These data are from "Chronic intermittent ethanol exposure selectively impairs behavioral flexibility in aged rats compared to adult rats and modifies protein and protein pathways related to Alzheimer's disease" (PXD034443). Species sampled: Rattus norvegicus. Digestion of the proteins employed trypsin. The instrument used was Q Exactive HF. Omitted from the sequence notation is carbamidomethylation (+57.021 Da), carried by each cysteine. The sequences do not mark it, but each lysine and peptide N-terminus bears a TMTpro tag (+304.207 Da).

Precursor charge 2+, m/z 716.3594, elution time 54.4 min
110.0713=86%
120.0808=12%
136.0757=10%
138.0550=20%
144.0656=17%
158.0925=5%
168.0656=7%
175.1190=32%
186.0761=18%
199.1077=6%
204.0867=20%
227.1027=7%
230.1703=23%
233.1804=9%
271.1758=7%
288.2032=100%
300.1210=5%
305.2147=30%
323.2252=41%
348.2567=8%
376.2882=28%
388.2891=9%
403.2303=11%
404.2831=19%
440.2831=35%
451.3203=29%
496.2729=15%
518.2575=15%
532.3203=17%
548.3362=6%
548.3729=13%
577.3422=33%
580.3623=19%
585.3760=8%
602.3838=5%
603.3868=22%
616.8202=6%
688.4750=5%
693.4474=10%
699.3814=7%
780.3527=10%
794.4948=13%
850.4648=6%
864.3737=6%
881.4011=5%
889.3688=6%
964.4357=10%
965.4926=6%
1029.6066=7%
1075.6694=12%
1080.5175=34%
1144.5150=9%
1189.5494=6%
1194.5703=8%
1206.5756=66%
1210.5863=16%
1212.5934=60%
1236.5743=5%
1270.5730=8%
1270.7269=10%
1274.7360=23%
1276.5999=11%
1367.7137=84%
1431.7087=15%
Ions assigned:
ion	m/z
y1	175.1190
y2	288.2032
y3	403.2303
y4	518.2575
y6	780.3527
y7	881.4011
b1	404.2831
b7	1144.5150
y1-17	158.0925
y2-17	271.1758
y7-17	864.3737
y8-64	964.4357
b5-64	850.4648
b6-64	965.4926
b7-64	1080.5175
a1	376.2882
precursor	1431.7087
F immonium	120.0808
intact tag	305.2147
Best match: VM(+15.99)TFDDDIR [99%]
Monoisotopic mass: 1430.7036 Da; Mass error: +0.4 ppm; Matched intensity: 30%; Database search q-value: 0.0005; Species: Rattus norvegicus; Observed mass: 1430.704 Da